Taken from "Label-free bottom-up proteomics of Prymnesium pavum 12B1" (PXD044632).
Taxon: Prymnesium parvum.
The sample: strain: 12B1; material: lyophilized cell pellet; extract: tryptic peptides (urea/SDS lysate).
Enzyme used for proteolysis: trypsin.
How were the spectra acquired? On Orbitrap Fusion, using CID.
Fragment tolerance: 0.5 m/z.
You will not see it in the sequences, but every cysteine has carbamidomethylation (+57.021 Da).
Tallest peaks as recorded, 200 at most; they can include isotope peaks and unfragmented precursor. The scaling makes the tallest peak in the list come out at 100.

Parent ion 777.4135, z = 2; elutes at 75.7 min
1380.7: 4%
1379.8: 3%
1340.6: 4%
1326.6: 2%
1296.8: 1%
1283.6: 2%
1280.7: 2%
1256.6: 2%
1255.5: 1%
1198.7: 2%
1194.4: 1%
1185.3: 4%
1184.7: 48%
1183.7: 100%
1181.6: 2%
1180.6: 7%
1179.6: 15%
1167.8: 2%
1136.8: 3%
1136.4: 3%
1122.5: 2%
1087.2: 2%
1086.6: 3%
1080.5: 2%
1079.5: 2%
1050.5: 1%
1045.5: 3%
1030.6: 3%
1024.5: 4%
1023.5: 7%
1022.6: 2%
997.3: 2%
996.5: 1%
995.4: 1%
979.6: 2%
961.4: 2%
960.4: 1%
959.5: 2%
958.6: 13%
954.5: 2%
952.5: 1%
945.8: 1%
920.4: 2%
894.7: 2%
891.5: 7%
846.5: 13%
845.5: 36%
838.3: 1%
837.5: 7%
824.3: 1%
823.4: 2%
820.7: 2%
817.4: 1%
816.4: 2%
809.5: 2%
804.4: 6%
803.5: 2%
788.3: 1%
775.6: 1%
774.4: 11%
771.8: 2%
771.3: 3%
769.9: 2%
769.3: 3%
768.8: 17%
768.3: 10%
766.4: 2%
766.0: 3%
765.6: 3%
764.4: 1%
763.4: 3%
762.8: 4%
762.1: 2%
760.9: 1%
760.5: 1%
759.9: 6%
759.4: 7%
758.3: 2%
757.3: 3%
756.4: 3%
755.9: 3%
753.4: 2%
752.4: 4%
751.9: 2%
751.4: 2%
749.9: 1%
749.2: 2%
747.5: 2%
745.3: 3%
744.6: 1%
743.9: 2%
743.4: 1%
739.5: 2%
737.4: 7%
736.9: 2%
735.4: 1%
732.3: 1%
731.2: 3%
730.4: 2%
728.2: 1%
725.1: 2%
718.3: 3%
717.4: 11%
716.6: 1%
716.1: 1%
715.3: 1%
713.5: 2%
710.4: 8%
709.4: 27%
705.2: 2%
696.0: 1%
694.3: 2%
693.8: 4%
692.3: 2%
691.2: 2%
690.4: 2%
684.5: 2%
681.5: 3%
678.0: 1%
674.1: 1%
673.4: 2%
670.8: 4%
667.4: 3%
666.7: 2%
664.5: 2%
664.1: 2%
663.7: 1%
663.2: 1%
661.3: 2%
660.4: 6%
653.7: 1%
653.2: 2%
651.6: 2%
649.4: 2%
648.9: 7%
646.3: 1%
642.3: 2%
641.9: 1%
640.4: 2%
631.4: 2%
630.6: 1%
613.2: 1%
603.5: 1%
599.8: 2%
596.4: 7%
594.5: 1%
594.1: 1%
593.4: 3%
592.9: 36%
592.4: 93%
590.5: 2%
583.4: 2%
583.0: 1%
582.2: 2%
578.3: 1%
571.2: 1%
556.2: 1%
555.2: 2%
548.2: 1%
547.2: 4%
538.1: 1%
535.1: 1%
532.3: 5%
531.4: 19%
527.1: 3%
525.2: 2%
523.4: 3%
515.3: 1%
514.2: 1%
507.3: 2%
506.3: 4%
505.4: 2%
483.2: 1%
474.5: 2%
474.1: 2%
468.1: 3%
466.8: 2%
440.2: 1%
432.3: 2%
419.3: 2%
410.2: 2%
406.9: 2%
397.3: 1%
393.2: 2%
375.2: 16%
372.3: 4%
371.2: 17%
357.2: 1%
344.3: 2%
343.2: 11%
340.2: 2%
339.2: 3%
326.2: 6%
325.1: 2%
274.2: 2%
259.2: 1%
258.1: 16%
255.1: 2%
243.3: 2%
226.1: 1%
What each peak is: 258.1 -> b3, 343.2 -> a4, 371.2 -> b4, 372.3 -> b4 isotope, 375.2 -> y3, 474.5 -> y4, 531.4 -> y5, 532.3 -> y5 isotope, 592.4 -> y12^2, 596.4 -> b6, 660.4 -> y6, 661.3 -> y6 isotope, 681.5 -> a7, 709.4 -> b7, 710.4 -> b7 isotope, 717.4 -> y7, 718.3 -> y7 isotope, 752.4 -> a8, 756.4 -> y8-H2O, 763.4 -> b8-NH3, 764.4 -> b8-NH3 isotope, 768.3 -> parent-H2O^2, 774.4 -> y8, 775.6 -> y8 isotope, 837.5 -> b9, 845.5 -> y9, 846.5 -> y9 isotope, 958.6 -> y10, 959.5 -> y10 isotope, 1023.5 -> b11, 1024.5 -> b11 isotope, 1086.6 -> y11, 1179.6 -> b13, 1180.6 -> b13 isotope, 1183.7 -> y12, 1184.7 -> y12 isotope, 1379.8 -> b15
Best match: GEALPQIAGGEGVTVR
Assignment confidence: secure, 99%
Modified residues: none
Mass error: -5.4 ppm
From protein: peptidylprolyl isomerase (AB1Y20_015325, A0AB34K159)
Residues: 241-256
Order taken from the database: G1-A3, T14-V15